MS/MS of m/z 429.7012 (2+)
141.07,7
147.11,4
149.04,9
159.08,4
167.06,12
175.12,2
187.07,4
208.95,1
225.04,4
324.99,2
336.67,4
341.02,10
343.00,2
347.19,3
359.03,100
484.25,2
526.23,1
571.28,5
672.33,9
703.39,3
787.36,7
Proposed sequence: ADTSHAEK, 0.99
Modifications: none; Formula: C34H55N11O15; Theoretical neutral mass: 857.3879 Da; Precursor error: -0.1 ppm; Bond coverage: 6 of 7; From protein: AMPK1_CBM domain-containing protein (CELE_F46H5.7, H2L049); Position in protein: 357-364; Order not shown by the fragments: A6-E7
Peak annotations:
y6	672.33
y7	787.36
y5	571.28
a2	159.08
y1	147.11
b2	187.07
y6^2+	336.67
y3	347.19
y4	484.25

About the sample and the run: Organism(s): Caenorhabditis elegans. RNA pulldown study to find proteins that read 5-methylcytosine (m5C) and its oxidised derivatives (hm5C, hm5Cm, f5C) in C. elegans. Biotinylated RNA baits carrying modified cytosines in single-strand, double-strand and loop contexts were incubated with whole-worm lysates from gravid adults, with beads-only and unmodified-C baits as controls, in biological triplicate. Experimental condition: material: whole worm lysate, RNA bait pulldown; time: gravid adult; medium: NGM plates with E. coli HB101. The peptides result from digestion with trypsin. Instrument: Q Exactive. The software merged each recognised isotope cluster into one peak at charge 1.